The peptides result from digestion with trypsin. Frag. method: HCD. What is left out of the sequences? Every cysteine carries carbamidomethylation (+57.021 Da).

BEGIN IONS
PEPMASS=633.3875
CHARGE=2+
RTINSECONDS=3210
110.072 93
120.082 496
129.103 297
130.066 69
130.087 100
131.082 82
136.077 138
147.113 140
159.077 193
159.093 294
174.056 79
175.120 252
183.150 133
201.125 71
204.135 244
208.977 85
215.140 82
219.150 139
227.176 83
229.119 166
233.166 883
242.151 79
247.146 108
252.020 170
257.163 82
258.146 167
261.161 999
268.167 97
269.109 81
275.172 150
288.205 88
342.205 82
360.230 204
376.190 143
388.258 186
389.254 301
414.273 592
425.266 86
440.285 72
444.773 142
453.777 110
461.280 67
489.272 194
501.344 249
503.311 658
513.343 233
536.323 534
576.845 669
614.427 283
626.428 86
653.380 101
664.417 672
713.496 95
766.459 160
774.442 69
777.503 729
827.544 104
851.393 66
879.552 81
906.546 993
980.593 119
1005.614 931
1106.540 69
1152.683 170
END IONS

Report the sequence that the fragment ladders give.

The precursor, m/z 633.3875 with charge state 2+, has neutral mass 1264.760 Da.

y series, C-terminal residue first, counted from water plus a proton (19.018):
y1 175.120: +156.102 = R
y2 288.205: +113.085 = L/I
y3 389.254: +101.049 = T
y4 536.323: +147.069 = F
y5 664.417: +128.094 = K
y6 777.503: +113.086 = L/I
y7 906.546: +129.043 = E
y8 1005.614: +99.068 = V
y9 1152.683: +147.069 = F
From the last y ion up to MH+: 113.08 = L/I

b series, reading in from the N-terminus, initial value a proton (1.007):
b2 261.161: +260.154 = possibly F + L/I
b3 360.230: +99.069 = V
b4 489.272: +129.042 = E

The peptide IFVELKFTLR is the match, with a theoretical mass of 1264.754 Da. The ladders do not distinguish L from I.

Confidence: 99%
Fragment assignments: immonium F 120.082 | y1 175.120 | internal-VE-CO 201.125 | internal-TL 215.140 | internal-FV-CO 219.150 | internal-VE 229.119 | a2 233.166 | internal-FV 247.146 | b2 261.161 | y2 288.205 | internal-VEL 342.205 | b3 360.230 | internal-FVE 376.190 | y3 389.254 | y7-H2O++ 444.773 | y7++ 453.777 | a4 461.280 | b4 489.272 | y8++ 503.311 | y4 536.323 | y9++ 576.845 | y5 664.417 | y6 777.503 | y7 906.546 | y8 1005.614 | y9 1152.683